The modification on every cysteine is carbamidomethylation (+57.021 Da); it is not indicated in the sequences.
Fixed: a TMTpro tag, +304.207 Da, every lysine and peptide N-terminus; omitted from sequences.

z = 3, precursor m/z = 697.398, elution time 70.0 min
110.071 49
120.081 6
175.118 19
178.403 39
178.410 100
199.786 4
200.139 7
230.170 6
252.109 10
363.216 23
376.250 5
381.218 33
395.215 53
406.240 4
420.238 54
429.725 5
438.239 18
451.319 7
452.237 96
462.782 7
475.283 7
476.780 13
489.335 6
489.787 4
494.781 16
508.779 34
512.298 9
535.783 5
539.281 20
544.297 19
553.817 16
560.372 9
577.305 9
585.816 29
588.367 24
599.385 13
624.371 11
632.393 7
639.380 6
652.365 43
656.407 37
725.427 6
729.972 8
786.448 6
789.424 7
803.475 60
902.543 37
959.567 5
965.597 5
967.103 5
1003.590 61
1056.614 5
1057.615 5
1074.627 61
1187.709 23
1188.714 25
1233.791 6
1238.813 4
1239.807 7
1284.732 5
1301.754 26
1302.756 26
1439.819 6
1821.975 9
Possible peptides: {"M(+15.99)SLHNLATVFGPTLLR": "99%"}
Modified residues: oxidation on M1 | Elemental formula: C88[13C]7H157N23[15N]2O25S | Theoretical neutral mass: 2089.1679 Da | Intensity explained: 65% | Bond coverage: 11 of 15 | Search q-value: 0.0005 | Observed mass: 2089.172 Da | Order not fixed by the main ion series: M1-S2, P12-L15
Peak assignments:
175.118,y1+
599.385,y5+
656.407,y6+
803.475,y7+
902.543,y8+
1003.590,y9+
1074.627,y10+
1187.709,y11+
1301.754,y12+
539.281,b2+
652.365,b3+
789.424,b4+
395.215,b4++
452.237,b5++
508.779,b6++
544.297,b7++
639.380,y6-NH3+
786.448,y7-NH3+
1056.614,y10-H2O+
1284.732,y12-NH3+
475.283,b2-CH4SO+
588.367,b3-CH4SO+
725.427,b4-CH4SO+
535.783,b7-NH3++
585.816,b8-H2O++
624.371,a3+
252.109,int HN
110.071,immonium H
120.081,immonium F
1057.615,y10-H2O+ 13C
1188.714,y11+ 13C
1302.756,y12+ 13C

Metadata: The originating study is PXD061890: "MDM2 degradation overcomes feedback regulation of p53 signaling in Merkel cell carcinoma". The specimen is from Homo sapiens. The enzyme used for digestion was trypsin. Note that the data were acquired on Orbitrap Fusion Lumos with HCD fragmentation.